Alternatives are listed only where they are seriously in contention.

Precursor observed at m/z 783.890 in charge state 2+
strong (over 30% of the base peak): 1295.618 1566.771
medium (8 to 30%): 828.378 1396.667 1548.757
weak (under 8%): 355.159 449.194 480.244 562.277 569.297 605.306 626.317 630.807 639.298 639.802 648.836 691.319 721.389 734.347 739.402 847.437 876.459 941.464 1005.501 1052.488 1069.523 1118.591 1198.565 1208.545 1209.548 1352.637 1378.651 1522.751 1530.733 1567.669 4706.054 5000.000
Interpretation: GLTPEQLHELNC(cam)R
Posterior probability: 0.99
Calculated monoisotopic mass: 1565.7620 Da
Bond coverage: 9 of 12
Measured neutral mass: 1565.765 Da
Residues the ladder does not order: G1-L2, N11-R13
Labelled peaks:
- y3 +NC(cam)R, 449.19
- y4 +L, 562.28
- y5 +E, 691.32
- y6 +H, 828.38
- y7 +L, 941.46
- y8 +Q, 1069.52
- y9 +E, 1198.57
- y10 +P, 1295.62
- y11 +T, 1396.67
- b6, 626.32
- b7 +L, 739.40
- b8 +H, 876.46
- b9 +E, 1005.50
- b10 +L, 1118.59
- y8-NH3, 1052.49
- y10-NH3++, 639.80
- y11-H2O, 1378.65
- b5-H2O, 480.24
- b7-H2O, 721.39
- p, 1566.77
- int. PEQLH, 605.31
- int. PEQLHE, 734.35

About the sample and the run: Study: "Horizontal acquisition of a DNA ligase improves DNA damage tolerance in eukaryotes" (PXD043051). Species sampled: Adineta vaga. The sample: material: whole animal soluble protein extract. Cleaved with trypsin. Run on timsTOF Pro.